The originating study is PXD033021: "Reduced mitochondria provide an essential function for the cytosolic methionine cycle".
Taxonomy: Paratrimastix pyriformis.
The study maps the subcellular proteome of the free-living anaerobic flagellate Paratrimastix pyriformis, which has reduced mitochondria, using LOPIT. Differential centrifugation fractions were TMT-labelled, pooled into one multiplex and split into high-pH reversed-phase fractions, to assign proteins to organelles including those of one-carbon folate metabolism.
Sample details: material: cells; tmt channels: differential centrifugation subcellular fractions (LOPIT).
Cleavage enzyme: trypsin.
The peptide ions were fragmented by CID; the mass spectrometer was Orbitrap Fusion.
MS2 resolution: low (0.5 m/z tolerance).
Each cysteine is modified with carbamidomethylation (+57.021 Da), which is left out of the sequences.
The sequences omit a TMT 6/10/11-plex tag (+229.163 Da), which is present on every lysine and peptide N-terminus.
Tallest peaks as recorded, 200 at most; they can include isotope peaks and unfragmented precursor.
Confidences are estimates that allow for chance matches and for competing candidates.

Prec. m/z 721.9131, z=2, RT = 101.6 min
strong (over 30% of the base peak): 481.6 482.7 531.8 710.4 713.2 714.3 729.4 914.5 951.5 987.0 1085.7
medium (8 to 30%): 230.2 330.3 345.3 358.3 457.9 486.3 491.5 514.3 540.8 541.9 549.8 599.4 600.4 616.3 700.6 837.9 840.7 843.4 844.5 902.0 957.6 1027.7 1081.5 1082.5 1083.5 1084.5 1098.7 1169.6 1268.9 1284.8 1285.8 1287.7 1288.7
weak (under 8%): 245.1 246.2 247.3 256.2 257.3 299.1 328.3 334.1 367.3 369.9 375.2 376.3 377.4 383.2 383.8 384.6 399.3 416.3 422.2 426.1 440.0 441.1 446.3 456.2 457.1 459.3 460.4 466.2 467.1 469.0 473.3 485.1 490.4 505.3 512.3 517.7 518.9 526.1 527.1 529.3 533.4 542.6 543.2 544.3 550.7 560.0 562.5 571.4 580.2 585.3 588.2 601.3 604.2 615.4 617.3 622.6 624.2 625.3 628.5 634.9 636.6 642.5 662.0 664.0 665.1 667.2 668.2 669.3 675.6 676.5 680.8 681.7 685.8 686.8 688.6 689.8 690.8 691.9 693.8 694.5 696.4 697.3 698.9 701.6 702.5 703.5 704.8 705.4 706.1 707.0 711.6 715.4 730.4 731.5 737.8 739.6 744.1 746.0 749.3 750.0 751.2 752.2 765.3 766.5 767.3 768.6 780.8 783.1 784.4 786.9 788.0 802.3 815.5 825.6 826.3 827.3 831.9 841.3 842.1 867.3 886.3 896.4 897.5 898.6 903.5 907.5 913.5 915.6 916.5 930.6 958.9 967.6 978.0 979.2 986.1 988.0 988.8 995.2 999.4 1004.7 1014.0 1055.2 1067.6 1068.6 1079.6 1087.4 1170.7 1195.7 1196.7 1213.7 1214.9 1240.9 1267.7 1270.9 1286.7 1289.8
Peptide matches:
1. QQLDEALAAVR (0.99)
PTMs: only the fixed ones
Calculated mass: 1441.8092 Da
Error: +1.7 ppm
Matched intensity: 37%
Backbone bonds with an ion: 10 of 10
From protein: Uncharacterized protein (PAPYR_4969, A0ABQ8UME4)
Protein positions: 1056-1066
Organism: Paratrimastix pyriformis
Measured neutral mass: 1441.812 Da
Assigned peaks:
- 256.2: y2-H2O
- 330.3: a1
- 345.3: y3
- 358.3: b1
- 399.3: y4-NH3
- 416.3: y4
- 486.3: b2
- 512.3: y5-NH3
- 571.4: a3
- 599.4: b3
- 600.4: y6
- 601.3: y6 isotope
- 696.4: b4-H2O
- 697.3: b4-NH3
- 713.2: precursor-H2O++
- 714.3: b4
- 715.4: b4 isotope
- 729.4: y7
- 730.4: y7 isotope
- 815.5: a5
- 843.4: b5
- 844.5: y8
- 896.4: b6-H2O
- 914.5: b6
- 915.6: b6 isotope
- 957.6: y9
- 1027.7: b7
- 1067.6: y10-H2O
- 1068.6: y10-NH3
- 1085.7: y10
- 1098.7: b8
- 1169.6: b9
- 1170.7: b9 isotope
- 1268.9: b10